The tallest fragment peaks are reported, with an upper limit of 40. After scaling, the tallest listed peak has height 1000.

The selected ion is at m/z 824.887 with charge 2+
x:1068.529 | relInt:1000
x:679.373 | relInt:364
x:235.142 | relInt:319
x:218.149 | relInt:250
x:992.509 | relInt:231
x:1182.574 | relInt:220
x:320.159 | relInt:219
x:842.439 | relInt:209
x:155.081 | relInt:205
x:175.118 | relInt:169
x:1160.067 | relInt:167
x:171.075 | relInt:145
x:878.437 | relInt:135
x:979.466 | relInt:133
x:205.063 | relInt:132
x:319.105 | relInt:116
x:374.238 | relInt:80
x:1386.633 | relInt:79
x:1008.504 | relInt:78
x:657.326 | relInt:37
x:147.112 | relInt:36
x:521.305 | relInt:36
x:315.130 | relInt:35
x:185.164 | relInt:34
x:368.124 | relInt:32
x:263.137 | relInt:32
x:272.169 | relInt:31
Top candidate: VYGM[+15.9949]NPEYGTFGVAK
Probability: 99%
Runners-up: none
Mods: oxidation on M4
Monoisotopic mass: 1647.7603 Da
Explained intensity: 69%
Cleavages seen: 10 of 14
Neutral mass: 1647.759 Da
Ions assigned: 147.11 [y1], 205.06 [internal GM[+15.9949]], 218.15 [y2], 235.14 [a2], 263.14 [b2], 319.11 [internal GM[+15.9949]N], 320.16 [b3], 368.12 [internal YGM[+15.9949]], 374.24 [y4], 521.31 [y5], 679.37 [y7], 842.44 [y8], 1068.53 [y10], 1182.57 [y11], 1386.63 [y13]

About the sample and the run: Digest: trypsin. Mass spectrometer used: Q Exactive.